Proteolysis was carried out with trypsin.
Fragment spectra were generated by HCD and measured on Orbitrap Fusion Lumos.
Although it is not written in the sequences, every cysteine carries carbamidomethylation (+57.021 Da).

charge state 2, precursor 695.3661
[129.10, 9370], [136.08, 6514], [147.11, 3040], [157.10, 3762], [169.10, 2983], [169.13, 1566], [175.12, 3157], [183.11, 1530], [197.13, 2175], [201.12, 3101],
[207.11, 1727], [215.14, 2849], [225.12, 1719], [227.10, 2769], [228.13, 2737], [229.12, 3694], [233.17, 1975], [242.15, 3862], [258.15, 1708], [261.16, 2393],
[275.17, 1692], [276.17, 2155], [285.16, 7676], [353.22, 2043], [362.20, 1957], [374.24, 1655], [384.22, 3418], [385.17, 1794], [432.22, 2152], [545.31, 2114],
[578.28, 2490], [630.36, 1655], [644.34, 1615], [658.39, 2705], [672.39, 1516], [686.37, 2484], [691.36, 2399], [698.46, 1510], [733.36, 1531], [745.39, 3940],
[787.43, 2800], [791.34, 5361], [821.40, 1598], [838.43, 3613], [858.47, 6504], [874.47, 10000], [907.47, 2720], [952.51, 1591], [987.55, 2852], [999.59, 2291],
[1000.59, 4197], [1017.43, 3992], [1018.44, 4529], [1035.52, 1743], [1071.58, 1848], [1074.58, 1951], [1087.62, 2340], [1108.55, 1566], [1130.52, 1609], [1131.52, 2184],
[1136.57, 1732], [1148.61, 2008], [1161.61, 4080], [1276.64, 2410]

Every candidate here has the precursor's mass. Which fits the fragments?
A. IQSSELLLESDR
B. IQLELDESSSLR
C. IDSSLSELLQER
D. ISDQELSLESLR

It's C: IDSSLSELLQER. Matching b and y ions: 3 for A, 3 for B, 11 for C and 4 for D.

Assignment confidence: 99%
Peak identities: 175.12 [y1], 432.22 [y3], 545.31 [y4], 658.39 [y5], 787.43 [y6], 874.47 [y7], 987.55 [y8], 1074.58 [y9], 1161.61 [y10], 1276.64 [y11], 229.12 [b2], 385.17 [b4-H2O], 201.12 [a2]